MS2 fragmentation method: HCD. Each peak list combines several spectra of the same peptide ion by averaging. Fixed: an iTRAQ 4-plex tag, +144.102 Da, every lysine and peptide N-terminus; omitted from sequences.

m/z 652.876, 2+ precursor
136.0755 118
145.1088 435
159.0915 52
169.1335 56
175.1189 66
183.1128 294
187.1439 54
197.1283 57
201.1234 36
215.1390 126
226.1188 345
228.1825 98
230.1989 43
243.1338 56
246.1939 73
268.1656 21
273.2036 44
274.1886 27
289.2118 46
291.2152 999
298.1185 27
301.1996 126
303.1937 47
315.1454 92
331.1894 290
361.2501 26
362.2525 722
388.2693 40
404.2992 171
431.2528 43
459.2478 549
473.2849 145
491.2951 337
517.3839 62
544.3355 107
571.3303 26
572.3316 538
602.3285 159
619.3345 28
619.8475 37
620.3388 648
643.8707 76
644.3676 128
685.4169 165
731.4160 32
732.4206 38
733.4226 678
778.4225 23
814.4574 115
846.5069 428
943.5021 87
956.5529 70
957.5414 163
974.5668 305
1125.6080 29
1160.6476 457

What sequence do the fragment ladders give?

The precursor's neutral mass is 1303.737 Da, given m/z 652.876 and charge 2+.

y series, read from the C-terminus, starting from water plus a proton (19.018):
y1 291.2152: +272.1974 = K(+144.10)
y2 362.2525: +71.0373 = A
y3 491.2951: +129.0426 = E
y4 620.3388: +129.0437 = E
y5 733.4226: +113.0838 = L/I
y6 846.5069: +113.0843 = L/I
y7 974.5668: +128.0599 = Q
Last y ion to MH+: 330.18 = W with the terminal +144.10

With a proton (1.007) as the starting point, the b ladder from the N-terminus reads:
b1 331.1894: +330.1821 = W with the terminal +144.10
b2 459.2478: +128.0584 = Q
b3 572.3316: +113.0838 = L/I
b4 685.4169: +113.0853 = L/I
b5 814.4574: +129.0405 = E
b6 943.5021: +129.0447 = E
Between the last b ion and the whole peptide (MH+ - H2O): 343.23 = maybe A + K(+144.10); order not shown

The matched sequence, WQIIEEAK, has a theoretical mass of 1303.738 Da. Note that the steps do not separate L from I.

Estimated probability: 99%
Identified fragments: 145.1088 = cleaved tag, 159.0915 = immonium W, 215.1390 = internal IE-28, 243.1338 = internal IE, 273.2036 = y1-18, 274.1886 = y1-17, 291.2152 = y1, 303.1937 = a1, 331.1894 = b1, 362.2525 = y2, 431.2528 = a2, 459.2478 = b2, 473.2849 = y3-18, 491.2951 = y3, 544.3355 = a3, 572.3316 = b3, 602.3285 = y4-18, 620.3388 = y4, 643.8707 = parent-18^2, 644.3676 = parent-17^2, 685.4169 = b4, 733.4226 = y5, 814.4574 = b5, 846.5069 = y6, 943.5021 = b6, 956.5529 = y7-18, 957.5414 = y7-17, 974.5668 = y7